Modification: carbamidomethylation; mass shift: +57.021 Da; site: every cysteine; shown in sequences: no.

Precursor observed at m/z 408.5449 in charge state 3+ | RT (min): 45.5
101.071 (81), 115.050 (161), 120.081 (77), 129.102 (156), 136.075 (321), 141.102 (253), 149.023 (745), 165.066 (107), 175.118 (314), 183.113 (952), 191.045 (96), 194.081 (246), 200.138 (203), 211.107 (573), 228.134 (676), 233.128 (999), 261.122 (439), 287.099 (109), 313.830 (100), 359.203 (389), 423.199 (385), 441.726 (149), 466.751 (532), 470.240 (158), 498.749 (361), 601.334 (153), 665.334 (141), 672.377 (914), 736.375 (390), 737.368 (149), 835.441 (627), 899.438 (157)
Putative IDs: {"LNPYAK[+114.0429]TM[+15.9949]R": "very strong"}
Chemical formula: C52H86N16O16S; Theoretical neutral mass: 1222.6128 Da; Error: +0.0 ppm; From protein: Large ribosomal subunit protein uL4 (RPL4, P36578); Residues: 328-336; Measured neutral mass: 1222.613 Da; Order not fixed by the main ion series: L1-N2, T7-M8
Peak identities: immonium Y = 136.075, y1 = 175.118, a2 = 200.138, b2-NH3 = 211.107, b2 = 228.134, y3-CH4SO = 359.203, y3 = 423.199, y7-CH4SO^2+ = 466.751, b4-H2O = 470.240, y7^2+ = 498.749, y4 = 665.334, y5-CH4SO = 672.377, y5 = 736.375, y6-CH4SO = 835.441, y6 = 899.438

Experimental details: The analysed material came from Homo sapiens. enzyme=trypsin. Note that the instrument was Q Exactive.